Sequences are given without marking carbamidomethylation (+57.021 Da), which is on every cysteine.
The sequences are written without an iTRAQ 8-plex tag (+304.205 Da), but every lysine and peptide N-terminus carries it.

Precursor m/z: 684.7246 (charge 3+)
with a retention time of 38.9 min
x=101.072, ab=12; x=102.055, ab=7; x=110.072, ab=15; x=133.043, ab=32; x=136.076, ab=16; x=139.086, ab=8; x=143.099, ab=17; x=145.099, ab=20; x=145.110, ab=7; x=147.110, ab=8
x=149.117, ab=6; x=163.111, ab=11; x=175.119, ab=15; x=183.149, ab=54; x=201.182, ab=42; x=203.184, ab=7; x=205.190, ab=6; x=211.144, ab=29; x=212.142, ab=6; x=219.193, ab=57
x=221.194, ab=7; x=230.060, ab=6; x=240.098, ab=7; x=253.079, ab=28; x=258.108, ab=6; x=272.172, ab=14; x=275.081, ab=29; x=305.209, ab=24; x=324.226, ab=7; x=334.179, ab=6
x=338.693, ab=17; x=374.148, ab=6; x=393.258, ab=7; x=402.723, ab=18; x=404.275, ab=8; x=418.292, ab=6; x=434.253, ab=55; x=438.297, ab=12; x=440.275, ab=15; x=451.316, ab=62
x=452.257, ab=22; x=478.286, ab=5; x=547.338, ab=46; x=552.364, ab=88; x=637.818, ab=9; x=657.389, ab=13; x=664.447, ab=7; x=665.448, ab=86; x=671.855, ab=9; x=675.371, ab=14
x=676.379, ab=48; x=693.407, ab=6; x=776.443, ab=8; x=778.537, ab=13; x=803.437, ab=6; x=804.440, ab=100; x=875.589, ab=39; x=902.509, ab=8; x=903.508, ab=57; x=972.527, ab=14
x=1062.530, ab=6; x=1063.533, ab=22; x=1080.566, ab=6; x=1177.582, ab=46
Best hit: EIEQVCNPIITK, high, 99%
Modified residues: only the fixed ones
Chemical formula: C76[13C]14H154N22[15N]2O27S
Monoisotopic mass: 2051.1546 Da
Explained intensity: 63%
Backbone bonds with an ion: 11 of 11
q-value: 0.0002
Observed mass: 2051.152 Da
Order taken from the database: none
Peaks accounted for: 101.072 [Q immonium], 102.055 [E immonium], 133.043 [C(cam) immonium], 183.149 [internal PI-CO], 211.144 [internal PI], 240.098 [internal EQ-H2O], 258.108 [internal EQ], 275.081 [internal CN], 324.226 [y3-H2O^2], 374.148 [internal VCN], 434.253 [b1], 438.297 [y5^2], 451.316 [y1], 547.338 [b2], 552.364 [y2], 665.448 [y3], 676.379 [b3], 776.443 [a4], 778.537 [y4], 804.440 [b4], 875.589 [y5], 903.508 [b5], 1063.533 [b6], 1177.582 [b7]

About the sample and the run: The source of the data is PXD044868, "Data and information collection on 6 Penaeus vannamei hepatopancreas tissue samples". Organism: Penaeus vannamei. Conditions of this sample: material: hepatopancreas; treatment: white spot syndrome virus infection; time: 12 h post infection. The protease here was trypsin. The spectra were recorded on Q Exactive HF.